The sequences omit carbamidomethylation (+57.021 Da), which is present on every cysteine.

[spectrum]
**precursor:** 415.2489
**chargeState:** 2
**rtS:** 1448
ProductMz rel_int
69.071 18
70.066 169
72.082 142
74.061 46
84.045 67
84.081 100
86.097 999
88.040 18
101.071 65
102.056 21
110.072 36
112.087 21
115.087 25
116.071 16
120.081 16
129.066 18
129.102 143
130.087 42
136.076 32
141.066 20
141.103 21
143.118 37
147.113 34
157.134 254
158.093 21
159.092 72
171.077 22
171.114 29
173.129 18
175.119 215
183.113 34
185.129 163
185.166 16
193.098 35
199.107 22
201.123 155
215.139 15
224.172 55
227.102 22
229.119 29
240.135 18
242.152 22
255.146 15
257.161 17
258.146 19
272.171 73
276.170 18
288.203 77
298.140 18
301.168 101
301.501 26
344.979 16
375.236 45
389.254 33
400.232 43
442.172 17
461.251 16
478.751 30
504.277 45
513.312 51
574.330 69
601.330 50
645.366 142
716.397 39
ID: LAAGQLTR
Estimated probability: 0.99
Next best: none in contention
Mods: none
Backbone bonds with an ion: 6 of 7
Neutral mass: 828.483 Da
Interpreted peaks: 74.061 -> imm. T | 84.045 -> imm. Q-NH3 | 86.097 -> imm. L/I | 101.071 -> imm. Q | 112.087 -> imm. R-NH3 | 129.066 -> int(AG) | 157.134 -> a2 | 158.093 -> y1-NH3 | 175.119 -> y1 | 185.129 -> b2 | 215.139 -> int(LT) | 242.152 -> int(QL) | 276.170 -> y2 | 389.254 -> y3 | 574.330 -> y5 | 645.366 -> y6 | 716.397 -> y7

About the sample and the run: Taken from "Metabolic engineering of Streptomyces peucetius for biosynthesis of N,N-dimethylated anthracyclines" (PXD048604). Sampled organism(s): Streptomyces peucetius subsp. caesius. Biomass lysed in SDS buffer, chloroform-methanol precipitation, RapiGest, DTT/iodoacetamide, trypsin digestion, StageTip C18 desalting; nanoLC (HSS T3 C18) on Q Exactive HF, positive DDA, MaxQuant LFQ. enzyme=trypsin. The instrument was Q Exactive HF, and the fragmentation method was HCD.